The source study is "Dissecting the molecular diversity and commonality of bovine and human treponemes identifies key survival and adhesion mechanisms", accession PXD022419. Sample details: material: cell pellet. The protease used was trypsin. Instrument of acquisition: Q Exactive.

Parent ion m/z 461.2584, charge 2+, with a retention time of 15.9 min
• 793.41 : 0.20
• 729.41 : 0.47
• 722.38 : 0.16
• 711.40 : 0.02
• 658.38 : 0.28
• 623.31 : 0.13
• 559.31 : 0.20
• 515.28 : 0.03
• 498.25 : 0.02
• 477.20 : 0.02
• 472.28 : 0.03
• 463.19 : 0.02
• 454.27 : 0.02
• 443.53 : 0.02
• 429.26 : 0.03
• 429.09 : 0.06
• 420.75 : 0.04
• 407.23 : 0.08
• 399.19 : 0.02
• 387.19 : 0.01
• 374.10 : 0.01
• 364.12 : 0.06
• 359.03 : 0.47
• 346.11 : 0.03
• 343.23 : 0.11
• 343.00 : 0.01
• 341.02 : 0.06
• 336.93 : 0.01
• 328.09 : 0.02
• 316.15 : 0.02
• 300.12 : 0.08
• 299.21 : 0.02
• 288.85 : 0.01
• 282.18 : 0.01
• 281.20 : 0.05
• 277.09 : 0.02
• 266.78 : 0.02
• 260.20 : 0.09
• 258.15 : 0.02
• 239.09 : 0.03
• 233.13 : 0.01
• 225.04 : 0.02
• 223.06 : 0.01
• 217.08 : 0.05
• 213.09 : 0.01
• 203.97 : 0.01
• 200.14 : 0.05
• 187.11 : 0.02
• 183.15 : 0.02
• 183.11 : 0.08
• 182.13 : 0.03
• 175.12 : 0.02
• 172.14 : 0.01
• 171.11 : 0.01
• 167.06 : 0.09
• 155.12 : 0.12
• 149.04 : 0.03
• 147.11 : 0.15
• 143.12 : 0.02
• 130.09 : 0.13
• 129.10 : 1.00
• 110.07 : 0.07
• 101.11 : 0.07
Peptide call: KAVSEM[Oxidation]LK (99%)
Chemical formula: C39H72N10O13S
Theoretical neutral mass: 920.5001 Da
Share of listed intensity explained: 72%
Bond coverage: 6 of 7
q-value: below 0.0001
Order taken from the database: S4-E5
Peak identities: {"a1": 101.11, "y1-H2O": 129.10, "y1-NH3": 130.09, "y1": 147.11, "a2": 172.14, "b2-H2O": 182.13, "b2-NH3": 183.11, "b2": 200.14, "b5++": 258.15, "y2": 260.20, "b3-H2O": 281.20, "b3-NH3": 282.18, "b3": 299.21, "internal VSE": 316.15, "y3-CH4SO": 343.23, "internal SEM[Oxidation]-H2O": 346.11, "internal SEM[Oxidation]": 364.12, "internal AVSE": 387.19, "y3": 407.23, "prec-CH4SO++": 429.26, "internal VSEM[Oxidation]": 463.19, "y4-CH4SO": 472.28, "internal SEM[Oxidation]L": 477.20, "b5-NH3": 498.25, "b5": 515.28, "y5-CH4SO": 559.31, "y5": 623.31, "y6-CH4SO": 658.38, "b7-CH4SO": 711.40, "y6": 722.38, "y7-CH4SO": 729.41, "y7": 793.41}